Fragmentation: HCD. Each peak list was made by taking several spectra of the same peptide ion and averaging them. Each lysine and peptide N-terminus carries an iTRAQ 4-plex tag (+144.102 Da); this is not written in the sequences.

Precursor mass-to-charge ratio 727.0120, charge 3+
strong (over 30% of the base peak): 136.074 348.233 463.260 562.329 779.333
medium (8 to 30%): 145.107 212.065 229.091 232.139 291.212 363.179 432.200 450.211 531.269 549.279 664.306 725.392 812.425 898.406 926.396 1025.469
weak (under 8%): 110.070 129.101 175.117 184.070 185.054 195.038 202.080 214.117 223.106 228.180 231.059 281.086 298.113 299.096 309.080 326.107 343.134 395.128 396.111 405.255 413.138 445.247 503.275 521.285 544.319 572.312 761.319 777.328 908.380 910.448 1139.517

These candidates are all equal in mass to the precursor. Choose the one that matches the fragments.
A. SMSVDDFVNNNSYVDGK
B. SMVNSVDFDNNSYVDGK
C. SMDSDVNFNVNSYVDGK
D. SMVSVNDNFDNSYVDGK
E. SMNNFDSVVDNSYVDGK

The answer is SMSVDDFVNNNSYVDGK, option A. Matched b and y fragment ions: 15 for A, 9 for B, 9 for C, 9 for D and 8 for E.

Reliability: very strong, 99%
What each peak is: 136.074 = imm. Y | 145.107 = tag ion | 184.070 = int(NS-18) | 202.080 = int(NS) | 214.117 = int(VN) | 229.091 = int(NN) | 231.059 = int(DD) | 232.139 = b1 | 291.212 = y1 | 343.134 = int(NNN) | 348.233 = y2 | 363.179 = b2 | 432.200 = b3-18 | 445.247 = y3-18 | 450.211 = b3 | 463.260 = y3 | 521.285 = a4 | 531.269 = b4-18 | 544.319 = y4-18 | 549.279 = b4 | 562.329 = y4 | 664.306 = b5 | 725.392 = y5 | 761.319 = b6-18 | 779.333 = b6 | 812.425 = y6 | 898.406 = a7 | 908.380 = b7-18 | 926.396 = b7 | 1025.469 = b8 | 1139.517 = b9